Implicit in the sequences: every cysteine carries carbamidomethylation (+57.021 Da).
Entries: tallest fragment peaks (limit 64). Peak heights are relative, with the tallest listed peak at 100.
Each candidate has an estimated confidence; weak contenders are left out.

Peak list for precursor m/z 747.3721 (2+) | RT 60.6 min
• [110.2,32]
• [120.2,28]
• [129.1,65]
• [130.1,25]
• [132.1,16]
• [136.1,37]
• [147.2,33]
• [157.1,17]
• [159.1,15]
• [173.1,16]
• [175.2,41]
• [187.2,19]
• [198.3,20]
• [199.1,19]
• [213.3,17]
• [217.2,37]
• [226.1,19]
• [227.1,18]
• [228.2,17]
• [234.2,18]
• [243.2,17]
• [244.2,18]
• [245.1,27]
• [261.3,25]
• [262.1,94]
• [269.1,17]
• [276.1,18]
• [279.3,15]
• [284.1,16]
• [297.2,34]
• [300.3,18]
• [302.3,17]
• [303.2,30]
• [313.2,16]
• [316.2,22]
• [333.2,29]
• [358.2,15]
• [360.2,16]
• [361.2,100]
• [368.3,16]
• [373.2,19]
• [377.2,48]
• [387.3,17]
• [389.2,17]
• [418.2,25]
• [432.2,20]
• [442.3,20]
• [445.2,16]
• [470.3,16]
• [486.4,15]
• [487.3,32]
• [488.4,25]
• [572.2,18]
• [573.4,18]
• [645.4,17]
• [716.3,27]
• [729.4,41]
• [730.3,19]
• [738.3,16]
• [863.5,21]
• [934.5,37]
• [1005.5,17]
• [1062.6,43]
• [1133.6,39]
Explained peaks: y1 147.2, y3 303.2, y4 418.2, y6 645.4, y7 716.3, y8 863.5, y9 934.5, y10 1005.5, y11 1062.6, y12 1133.6, b2 262.1, b3 361.2, b4 432.2, y1-H2O 129.1, b2-NH3 245.1, a2 234.2, a3 333.2, p-H2O^2 738.3, immonium F 120.2
Sequences that fit:
1. M[+15.9949]NVAGAAFANIDGVK [very high]
Elemental formula: C64H104N18O21S | Calculated monoisotopic mass: 1492.7344 Da | Backbone bonds with an ion: 11 of 14 | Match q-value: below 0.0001 | Neutral mass: 1492.730 Da | Order not shown by the fragments: M1-N2, N10-I11, G13-V14

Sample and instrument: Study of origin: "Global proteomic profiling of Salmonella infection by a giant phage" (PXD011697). Taxonomy: Salmonella phage SPN3US. Recorded for this sample: material: cells; medium: M9CA medium with glucose. For digestion, trypsin was used. Instrument | Orbitrap Fusion Lumos. Fragment m/z values are accurate only to about 0.5.